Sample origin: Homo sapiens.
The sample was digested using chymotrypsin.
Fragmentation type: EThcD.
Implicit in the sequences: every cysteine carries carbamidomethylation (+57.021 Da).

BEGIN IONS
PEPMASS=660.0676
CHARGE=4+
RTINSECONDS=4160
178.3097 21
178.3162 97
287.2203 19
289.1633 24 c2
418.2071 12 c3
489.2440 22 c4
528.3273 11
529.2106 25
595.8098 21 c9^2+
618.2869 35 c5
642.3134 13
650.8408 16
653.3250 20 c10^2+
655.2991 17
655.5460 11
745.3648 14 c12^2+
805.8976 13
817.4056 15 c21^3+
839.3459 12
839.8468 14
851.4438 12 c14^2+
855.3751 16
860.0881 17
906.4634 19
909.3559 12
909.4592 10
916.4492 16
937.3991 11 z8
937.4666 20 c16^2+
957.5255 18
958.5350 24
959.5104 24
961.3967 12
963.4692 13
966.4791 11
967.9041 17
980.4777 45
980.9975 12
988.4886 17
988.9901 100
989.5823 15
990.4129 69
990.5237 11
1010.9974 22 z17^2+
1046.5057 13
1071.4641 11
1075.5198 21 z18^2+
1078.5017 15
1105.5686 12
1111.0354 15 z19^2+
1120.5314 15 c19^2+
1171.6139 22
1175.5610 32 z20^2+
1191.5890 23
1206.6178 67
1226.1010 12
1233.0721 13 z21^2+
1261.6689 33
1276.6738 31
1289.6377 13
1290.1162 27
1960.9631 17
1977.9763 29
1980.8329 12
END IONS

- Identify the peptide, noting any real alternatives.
  RDEAERIM[Oxidation]RDSPVIDGHNDLPW - 0.99

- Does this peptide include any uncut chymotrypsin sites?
  Missed cleavages: none.

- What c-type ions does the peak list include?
  c2, c3, c4, c5, c9, c10, c12, c14, c16, c19 and c21.

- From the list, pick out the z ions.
  z8, z17, z18, z19, z20 and z21.

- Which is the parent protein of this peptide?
  Dipeptidase 1 (DPEP1, P16444), residues 20 to 41.